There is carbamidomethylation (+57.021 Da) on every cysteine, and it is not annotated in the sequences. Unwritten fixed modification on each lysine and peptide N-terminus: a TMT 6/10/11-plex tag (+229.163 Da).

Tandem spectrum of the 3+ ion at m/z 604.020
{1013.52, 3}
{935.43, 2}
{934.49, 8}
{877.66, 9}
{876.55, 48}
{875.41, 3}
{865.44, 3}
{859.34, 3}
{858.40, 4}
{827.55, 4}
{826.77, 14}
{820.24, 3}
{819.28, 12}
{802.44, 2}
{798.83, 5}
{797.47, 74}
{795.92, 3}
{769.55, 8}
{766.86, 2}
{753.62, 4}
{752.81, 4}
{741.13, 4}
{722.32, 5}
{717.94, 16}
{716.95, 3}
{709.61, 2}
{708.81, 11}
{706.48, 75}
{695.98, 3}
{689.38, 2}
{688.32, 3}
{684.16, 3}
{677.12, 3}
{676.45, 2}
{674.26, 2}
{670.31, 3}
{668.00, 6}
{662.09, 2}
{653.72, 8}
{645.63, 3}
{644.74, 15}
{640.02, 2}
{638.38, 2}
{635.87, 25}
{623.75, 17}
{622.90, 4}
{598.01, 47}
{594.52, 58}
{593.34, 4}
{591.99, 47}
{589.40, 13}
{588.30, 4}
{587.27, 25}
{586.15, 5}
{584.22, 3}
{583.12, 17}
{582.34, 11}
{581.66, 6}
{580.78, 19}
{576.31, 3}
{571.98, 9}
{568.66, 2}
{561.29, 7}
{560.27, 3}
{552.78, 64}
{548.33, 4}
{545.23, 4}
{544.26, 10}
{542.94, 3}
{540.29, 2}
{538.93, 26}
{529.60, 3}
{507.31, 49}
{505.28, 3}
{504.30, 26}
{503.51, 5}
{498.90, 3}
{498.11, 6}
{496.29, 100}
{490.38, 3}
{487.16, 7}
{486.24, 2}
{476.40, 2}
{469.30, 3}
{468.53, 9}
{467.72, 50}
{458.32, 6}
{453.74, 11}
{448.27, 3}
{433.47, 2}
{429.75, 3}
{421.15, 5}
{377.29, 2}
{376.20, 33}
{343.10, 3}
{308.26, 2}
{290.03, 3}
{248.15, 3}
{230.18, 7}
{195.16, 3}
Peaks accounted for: y1 (376.20) | y2 (504.30) | y4 (706.48) | y6 (876.55) | y7 (1013.52) | y7++ (507.31) | b2 (458.32) | b3 (587.27) | b5 (797.47) | b6 (934.49) | b6++ (467.72) | b7++ (496.29) | b8++ (552.78) | b10++ (653.72) | b11++ (717.94) | b9-H2O++ (594.52) | b10-H2O++ (644.74) | b11-H2O++ (708.81) | b8-H2O++ or b8-NH3++ (544.26) | precursor-H2O+++ (598.01) | y1 M+1 (377.29) | y2 M+1 (505.28) | y6 M+1 (877.66) | b6 M+1 (935.43)
Proposed sequence: VEEPIHGLTTQK
Estimated confidence: 99%
Chemical formula: C75[13C]8H138N18[15N]2O24
Intensity explained: 62%
Protein's organism: Paratrimastix pyriformis
Observed mass: 1809.038 Da

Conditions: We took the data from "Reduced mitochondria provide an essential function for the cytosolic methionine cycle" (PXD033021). The specimen is from Paratrimastix pyriformis. Recorded for this sample: material: cells; tmt channels: differential centrifugation subcellular fractions (LOPIT). Protease used: trypsin. Recorded with CID fragmentation (instrument: Orbitrap Fusion). Fragment masses are of low resolution, good to about 0.5 m/z.